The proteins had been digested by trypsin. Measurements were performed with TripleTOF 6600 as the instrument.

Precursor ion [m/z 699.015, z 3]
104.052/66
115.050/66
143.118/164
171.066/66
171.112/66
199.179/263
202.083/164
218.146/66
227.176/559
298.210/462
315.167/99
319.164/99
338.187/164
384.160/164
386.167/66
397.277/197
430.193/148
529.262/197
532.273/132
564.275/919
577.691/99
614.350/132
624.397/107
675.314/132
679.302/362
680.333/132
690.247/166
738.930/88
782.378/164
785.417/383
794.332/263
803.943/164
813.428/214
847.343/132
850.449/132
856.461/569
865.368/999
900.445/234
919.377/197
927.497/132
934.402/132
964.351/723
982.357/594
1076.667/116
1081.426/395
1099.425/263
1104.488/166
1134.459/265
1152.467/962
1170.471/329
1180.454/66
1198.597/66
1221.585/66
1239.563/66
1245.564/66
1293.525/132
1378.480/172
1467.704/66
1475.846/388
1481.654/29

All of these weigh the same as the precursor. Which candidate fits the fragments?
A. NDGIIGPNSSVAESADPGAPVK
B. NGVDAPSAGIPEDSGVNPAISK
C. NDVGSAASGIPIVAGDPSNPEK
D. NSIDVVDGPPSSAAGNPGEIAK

The answer is D, NSIDVVDGPPSSAAGNPGEIAK. Matched b and y fragment ions: 0 for A, 1 for B, 1 for C and 12 for D.

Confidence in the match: confident, 99%
Ions assigned: 218.146 -> y2 | 614.350 -> y6 | 785.417 -> y8 | 856.461 -> y9 | 927.497 -> y10 | 1198.597 -> y13 | 1467.704 -> y16 | 202.083 -> b2 | 315.167 -> b3 | 430.193 -> b4 | 529.262 -> b5 | 1239.563 -> b13 | 782.378 -> b8-H2O | 1221.585 -> b13-H2O